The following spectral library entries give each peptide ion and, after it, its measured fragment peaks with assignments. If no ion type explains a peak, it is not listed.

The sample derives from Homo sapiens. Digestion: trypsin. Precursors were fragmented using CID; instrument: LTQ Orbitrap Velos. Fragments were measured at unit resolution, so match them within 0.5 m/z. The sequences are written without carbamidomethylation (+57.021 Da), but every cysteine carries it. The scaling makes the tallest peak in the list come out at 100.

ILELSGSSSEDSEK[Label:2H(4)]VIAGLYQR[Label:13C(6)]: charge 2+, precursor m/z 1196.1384
472.3 12 y3
585.4 10 y4
625.3 10 y5-NH3
642.4 41 y5
643.4 16 y5 isotope
713.3 83 y6
714.3 26 y6 isotope
826.4 100 y7
827.4 42 y7 isotope
918.3 14 y17²⁺
925.4 66 y8
926.4 31 y8 isotope
962.1 23 y18²⁺
1018.6 37 y19²⁺
1057.6 63 y9
1058.5 39 y9 isotope
1074.1 15 y20-H2O²⁺
1118.5 12 b11
1168.7 10 y10-H2O
1273.6 82 y11
1274.6 68 y11 isotope
1388.7 35 y12
1389.6 27 y12 isotope
1517.8 21 y13
1518.8 16 y13 isotope
1547.7 18 b15-H2O
1548.8 10 b15-H2O isotope
1565.7 31 b15
1566.7 23 b15 isotope
1604.8 26 y14
1605.7 15 y14 isotope
1678.7 20 b16
1679.8 15 b16 isotope
1691.7 15 y15
1749.8 10 b17
1778.8 14 y16
1779.8 11 y16 isotope
1835.8 23 y17
1836.8 17 y17 isotope
1923.0 21 y18
1923.8 19 y18 isotope
Estimated probability: 99%

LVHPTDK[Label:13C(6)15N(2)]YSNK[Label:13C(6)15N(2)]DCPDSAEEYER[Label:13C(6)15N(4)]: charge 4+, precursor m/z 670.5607
477.2 19 y3
606.3 33 y4
635.3 26 a6
735.3 30 y5
736.2 14 y5 isotope
777.3 100 y19³⁺
787.8 14 b13²⁺
806.4 15 y6
859.5 21 y14²⁺
893.4 30 y7
Estimated probability: 99%

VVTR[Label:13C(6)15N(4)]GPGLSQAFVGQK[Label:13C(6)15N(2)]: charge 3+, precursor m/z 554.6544
439.2 25 y4
493.3 11 y9²⁺
523.3 21 b5
586.3 29 y5
657.3 41 y6
658.4 17 y6 isotope
732.4 100 y14²⁺
785.5 13 y7
790.5 18 b8
Estimated probability: 99%

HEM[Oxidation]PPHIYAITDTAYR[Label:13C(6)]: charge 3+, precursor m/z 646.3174
373.4 91 b6²⁺
429.9 45 b7²⁺
511.4 57 b8²⁺
516.2 18 y4
546.8 100 b9²⁺
711.5 25 b12²⁺
732.4 14 y6
745.3 49 b6
746.3 23 b6 isotope
916.4 17 y8
1079.5 15 y9
1080.4 13 y9 isotope
Estimated probability: 99%

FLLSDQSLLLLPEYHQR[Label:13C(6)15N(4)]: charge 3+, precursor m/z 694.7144
233.1 7 a2
261.1 6 b2
374.3 2 b3
744.9 2 y12-H2O²⁺
753.8 3 y12²⁺
811.5 13 y13²⁺
839.3 30 y6
840.3 11 y6 isotope
855.1 50 y14²⁺
902.6 4 y15-H2O²⁺
904.4 2 b8
911.6 100 y15²⁺
952.5 7 y7
1065.5 3 y8
1130.7 2 b10
1131.6 2 b10 isotope
1178.6 2 y9
Estimated probability: 99%

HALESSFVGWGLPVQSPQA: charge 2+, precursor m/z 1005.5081
402.3 11 y4
530.2 8 y5
709.4 7 y7-NH3
726.3 82 y7
727.4 17 y7 isotope
754.5 8 b7-H2O
839.5 10 y8 or b16-H2O²⁺
853.3 12 b8-H2O
871.4 36 b8
872.6 17 b8 isotope
896.4 33 y9
897.4 8 y9 isotope
928.3 16 b9
1082.6 8 y10
1114.5 91 b10
1115.5 32 b10 isotope
1139.5 41 y11
1140.6 25 y11 isotope
1171.5 12 b11
1266.5 12 b12-H2O
1267.6 8 b12-H2O isotope
1284.6 100 b12
1285.6 45 b12 isotope
1480.6 17 b14
1481.7 13 b14 isotope
1608.8 19 b15
1609.8 14 b15 isotope
Estimated probability: 99%